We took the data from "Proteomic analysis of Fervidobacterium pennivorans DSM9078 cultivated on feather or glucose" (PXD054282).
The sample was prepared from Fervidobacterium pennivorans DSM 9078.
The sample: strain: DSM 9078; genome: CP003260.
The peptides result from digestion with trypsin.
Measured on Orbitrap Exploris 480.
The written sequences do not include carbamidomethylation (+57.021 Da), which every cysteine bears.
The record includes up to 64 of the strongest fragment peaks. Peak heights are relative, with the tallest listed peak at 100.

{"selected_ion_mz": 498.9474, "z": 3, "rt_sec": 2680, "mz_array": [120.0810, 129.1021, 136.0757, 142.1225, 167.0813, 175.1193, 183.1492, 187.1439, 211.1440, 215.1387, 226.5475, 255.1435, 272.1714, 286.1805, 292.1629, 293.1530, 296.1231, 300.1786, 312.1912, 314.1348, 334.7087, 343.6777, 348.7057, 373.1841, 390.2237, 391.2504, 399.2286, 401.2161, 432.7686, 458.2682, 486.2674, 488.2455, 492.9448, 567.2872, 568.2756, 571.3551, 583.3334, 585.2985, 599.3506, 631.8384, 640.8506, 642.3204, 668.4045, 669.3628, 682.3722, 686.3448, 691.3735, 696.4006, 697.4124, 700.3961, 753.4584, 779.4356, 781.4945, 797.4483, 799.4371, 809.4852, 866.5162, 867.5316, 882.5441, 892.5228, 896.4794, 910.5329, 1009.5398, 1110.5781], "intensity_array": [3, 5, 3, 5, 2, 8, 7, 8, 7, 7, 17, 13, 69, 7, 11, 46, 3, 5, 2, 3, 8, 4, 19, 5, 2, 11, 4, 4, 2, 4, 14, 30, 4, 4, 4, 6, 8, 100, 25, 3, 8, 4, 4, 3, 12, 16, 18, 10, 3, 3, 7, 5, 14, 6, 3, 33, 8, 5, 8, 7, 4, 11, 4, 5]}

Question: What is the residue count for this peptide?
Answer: Its length is 13 residues.

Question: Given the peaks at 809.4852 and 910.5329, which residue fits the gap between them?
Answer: Gap: 101.0477 | Match: threonine (T) | Residue mass: 101.0477

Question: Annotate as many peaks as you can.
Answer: 175.1193: y1 +R; 272.1714: y2 +P; 401.2161: y3 +E; 488.2455: y4 +S; 585.2985: y5 +P; 293.1530: y5^2; 686.3448: y6 +T; 343.6777: y6^2; 799.4371: y7 +L; 896.4794: y8 +P; 583.3334: y10^2 +RI; 640.8506: y11^2 +D; 691.3735: y12^2 +T; 215.1387: b2 +IT; 486.2674: b4 +DR; 599.3506: b5 +I; 300.1786: b5^2; 696.4006: b6 +P; 348.7057: b6^2; 809.4852: b7 +L; 910.5329: b8 +T; 255.1435: y2-NH3; 567.2872: y5-H2O; 568.2756: y5-NH3; 631.8384: y11-H2O^2; 682.3722: y12-H2O^2; 892.5228: b8-H2O; 187.1439: a2; 458.2682: a4; 571.3551: a5; 668.4045: a6; 781.4945: a7; 882.5441: a8; 492.9448: precursor-H2O^3; 183.1492: int(IP-CO); 211.1440: int(IP); 296.1231: int(PSE-H2O); 312.1912: int(PLT); 314.1348: int(PSE); 373.1841: int(TDR)

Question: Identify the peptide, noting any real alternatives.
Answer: ITDRIPLTPSEPR
Confidence: 0.99

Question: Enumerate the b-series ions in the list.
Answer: b2, b4, b5, b6, b7 and b8.

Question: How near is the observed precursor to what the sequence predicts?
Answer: The error is +0.1 ppm, given a calculated m/z of 498.9473.

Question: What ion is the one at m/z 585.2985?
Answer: That peak, m/z 585.2985, is y5: the last 5 residues (PSEPR), charge 1+.

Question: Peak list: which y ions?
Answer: y1, y2, y3, y4, y5, y6, y7, y8, y10, y11 and y12.